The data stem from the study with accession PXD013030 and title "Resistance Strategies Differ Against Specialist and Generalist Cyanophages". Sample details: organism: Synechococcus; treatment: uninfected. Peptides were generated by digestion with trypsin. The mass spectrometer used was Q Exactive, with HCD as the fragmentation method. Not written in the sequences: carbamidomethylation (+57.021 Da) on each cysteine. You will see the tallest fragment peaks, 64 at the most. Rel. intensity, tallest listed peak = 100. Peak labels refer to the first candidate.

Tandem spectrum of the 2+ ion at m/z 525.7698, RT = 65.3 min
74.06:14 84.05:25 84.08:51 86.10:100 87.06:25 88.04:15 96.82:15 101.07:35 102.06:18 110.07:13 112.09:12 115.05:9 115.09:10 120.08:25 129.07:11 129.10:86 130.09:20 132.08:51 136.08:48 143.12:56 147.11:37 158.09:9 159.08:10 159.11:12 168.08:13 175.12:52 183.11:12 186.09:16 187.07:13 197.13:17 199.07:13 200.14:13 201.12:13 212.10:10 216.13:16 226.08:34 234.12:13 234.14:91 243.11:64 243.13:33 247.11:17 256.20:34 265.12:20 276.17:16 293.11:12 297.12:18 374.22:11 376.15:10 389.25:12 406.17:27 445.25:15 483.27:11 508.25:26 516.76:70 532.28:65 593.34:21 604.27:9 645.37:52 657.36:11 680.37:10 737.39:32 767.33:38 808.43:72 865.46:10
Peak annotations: 175.12 is y1 | 374.22 is y3 | 445.25 is y4 | 532.28 is y5 | 645.37 is y6 | 808.43 is y7 | 243.11 is b2 | 406.17 is b3 | 158.09 is y1-NH3 | 226.08 is b2-NH3 | 87.06 is a1 | 516.76 is parent-H2O²⁺ | 84.05 is immonium Q-NH3 | 86.10 is immonium L/I | 101.07 is immonium Q | 112.09 is immonium R-NH3 | 136.08 is immonium Y
Peptide candidates: {"NQYLSAAQR": "99%"}
PTMs: none
Molecular formula: C44H71N15O15
Calculated monoisotopic mass: 1049.5254 Da
Precursor error: -0.3 ppm
Intensity explained: 41%
Bonds covered: 6 of 8
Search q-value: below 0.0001